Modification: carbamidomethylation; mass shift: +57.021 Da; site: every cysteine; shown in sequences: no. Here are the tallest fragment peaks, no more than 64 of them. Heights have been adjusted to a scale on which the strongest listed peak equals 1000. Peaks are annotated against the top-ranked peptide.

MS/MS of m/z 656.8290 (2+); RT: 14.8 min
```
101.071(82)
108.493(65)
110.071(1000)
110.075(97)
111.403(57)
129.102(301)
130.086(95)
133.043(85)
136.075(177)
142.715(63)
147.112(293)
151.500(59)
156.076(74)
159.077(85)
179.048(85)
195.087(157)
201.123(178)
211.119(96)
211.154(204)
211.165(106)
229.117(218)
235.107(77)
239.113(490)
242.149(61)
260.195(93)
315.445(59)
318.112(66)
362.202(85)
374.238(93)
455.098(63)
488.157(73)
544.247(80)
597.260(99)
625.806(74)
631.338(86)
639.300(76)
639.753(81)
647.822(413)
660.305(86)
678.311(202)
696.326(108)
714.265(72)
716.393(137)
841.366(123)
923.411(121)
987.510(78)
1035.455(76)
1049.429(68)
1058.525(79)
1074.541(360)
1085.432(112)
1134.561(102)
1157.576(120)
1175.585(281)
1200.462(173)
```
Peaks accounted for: y1+ at 147.112; y2+ at 260.195; y3+ at 374.238; y6+ at 716.393; y9+ at 987.510; y10+ at 1074.541; y11+ at 1175.585; b2+ at 239.113; b6+ at 597.260; b7+ at 696.326; y1-H2O+ at 129.102; y1-NH3+ at 130.086; y11-H2O+ at 1157.576; b7-H2O+ at 678.311; b10-H2O+ at 1035.455; a2+ at 211.119; prec-H2O++ at 647.822; SA internal at 159.077; imm. Q at 101.071; imm. H at 110.071
Peptide: HTSAEAVQDNLK
Certainty: almost certain, 99%
Modifications: none
Mass error: +1.2 ppm
Explained intensity: 57%
Observed mass: 1311.643 Da
Order not shown by the fragments: A4-A6, Q8-D9

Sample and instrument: Sample source (organism): Actinia fragacea. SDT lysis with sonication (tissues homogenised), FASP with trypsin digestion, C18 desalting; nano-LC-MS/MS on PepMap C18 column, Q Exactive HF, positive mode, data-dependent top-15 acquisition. Recorded for this sample: extract: SDT buffer protein extract, trypsin digest. Digestion: trypsin. The mass spectrometer used for acquisition was Q Exactive HF.